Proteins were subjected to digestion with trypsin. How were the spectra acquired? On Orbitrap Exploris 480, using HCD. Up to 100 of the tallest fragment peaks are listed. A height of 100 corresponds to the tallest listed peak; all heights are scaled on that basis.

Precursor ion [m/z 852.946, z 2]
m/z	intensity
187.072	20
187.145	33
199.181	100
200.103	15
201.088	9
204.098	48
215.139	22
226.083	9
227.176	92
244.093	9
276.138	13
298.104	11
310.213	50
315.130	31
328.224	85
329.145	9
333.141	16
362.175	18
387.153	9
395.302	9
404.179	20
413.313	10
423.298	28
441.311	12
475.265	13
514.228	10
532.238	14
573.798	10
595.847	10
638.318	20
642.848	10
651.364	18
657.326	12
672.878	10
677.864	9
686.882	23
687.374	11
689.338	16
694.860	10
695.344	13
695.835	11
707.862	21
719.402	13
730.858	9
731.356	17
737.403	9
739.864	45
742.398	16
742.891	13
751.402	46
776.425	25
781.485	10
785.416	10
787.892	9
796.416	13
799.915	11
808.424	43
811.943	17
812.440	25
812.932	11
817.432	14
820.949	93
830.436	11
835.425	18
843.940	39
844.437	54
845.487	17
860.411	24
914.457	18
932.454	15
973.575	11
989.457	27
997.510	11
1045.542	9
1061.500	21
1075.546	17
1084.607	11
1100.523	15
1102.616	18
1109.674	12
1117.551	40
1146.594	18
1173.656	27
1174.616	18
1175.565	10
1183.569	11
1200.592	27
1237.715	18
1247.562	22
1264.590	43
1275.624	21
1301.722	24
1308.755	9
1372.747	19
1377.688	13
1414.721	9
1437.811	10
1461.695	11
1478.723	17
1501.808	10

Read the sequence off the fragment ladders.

The precursor, m/z 852.946 with charge state 2+, has neutral mass 1703.877 Da.

y series, C-terminal residue first, counted from water plus a proton (19.018):
y2 204.098: +185.080 = a gap that could be A + N, or G + Q
y3 333.141: +129.043 = E
y4 404.179: +71.038 = A
y5 532.238: +128.059 = Q
y? 860.411: +328.173 = unidentified residues
y? 989.457: +129.046 = E
y? 1117.551: +128.094 = K
y? 1264.590: +147.039 = M(+15.99)
y? 1377.688: +113.098 = L/I
y? 1478.723: +101.035 = T
Difference between MH+ and the last y ion: 226.16 = maybe L/I + L/I

b ladder (N-terminus first), start = proton (1.007):
b2 227.176: +226.169 = maybe L/I + L/I
b3 328.224: +101.048 = T
b4 441.311: +113.087 = L/I
b? 845.487: +404.176 = unidentified residues
b? 973.575: +128.088 = K
b? 1102.616: +129.041 = E
b? 1173.656: +71.040 = A
b? 1301.722: +128.066 = Q
b? 1372.747: +71.025 = A
b? 1501.808: +129.061 = E
Delta (MH+ - H2O - last b): 185.07 = a gap that could be A + N, or G + Q

Putting the steps together: [226.169]TLM(+15.99)KEKEAQAE[185.080]. This is not a full sequence. Any L could be I.

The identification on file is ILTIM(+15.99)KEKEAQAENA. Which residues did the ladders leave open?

226.169 = IL (calculated 226.168)
185.080 = NA (calculated 185.080)
Total: 1703.876 Da calculated, 1703.877 Da from the precursor.

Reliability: 99%
Annotated peaks: y2 (204.10), y3 (333.14), y4 (404.18), y5 (532.24), y8 (860.41), y9 (989.46), y10 (1117.55), y11 (1264.59), y12 (1377.69), y12^2 (689.34), y13 (1478.72), y13^2 (739.86), b2 (227.18), b3 (328.22), b4 (441.31), b7 (845.49), b8 (973.58), b9 (1102.62), b10 (1173.66), b11 (1301.72), b11^2 (651.36), b12 (1372.75), b12^2 (686.88), b13 (1501.81), b13^2 (751.40), b14^2 (808.42), y2-NH3 (187.07), y3-H2O (315.13), y4-NH3 (387.15), y5-H2O (514.23), y10-NH3 (1100.52), y11-CH4SO (1200.59), y11-NH3 (1247.56), y13-CH4SO (1414.72), y13-NH3 (1461.70), y13-CH4SO^2 (707.86), y13-H2O^2 (730.86), y13-NH3^2 (731.36), y14-NH3^2 (787.89), b3-H2O (310.21), b4-H2O (423.30), b7-CH4SO (781.49), b9-H2O (1084.61), b11-CH4SO (1237.72), b11-NH3^2 (642.85), b12-CH4SO (1308.76), b13-H2O^2 (742.40), b13-NH3^2 (742.89), b14-NH3^2 (799.92), a2 (199.18), a4 (413.31), precursor-CH4SO^2 (820.95), precursor-H2O^2 (843.94), precursor-NH3^2 (844.44), LT-CO internal (187.15), AQ internal (200.10), EA internal (201.09), LT internal (215.14), EN-H2O internal (226.08), EN internal (244.09), M(+15.99)K internal (276.14), EAQ internal (329.15), TIM(+15.99) internal (362.18)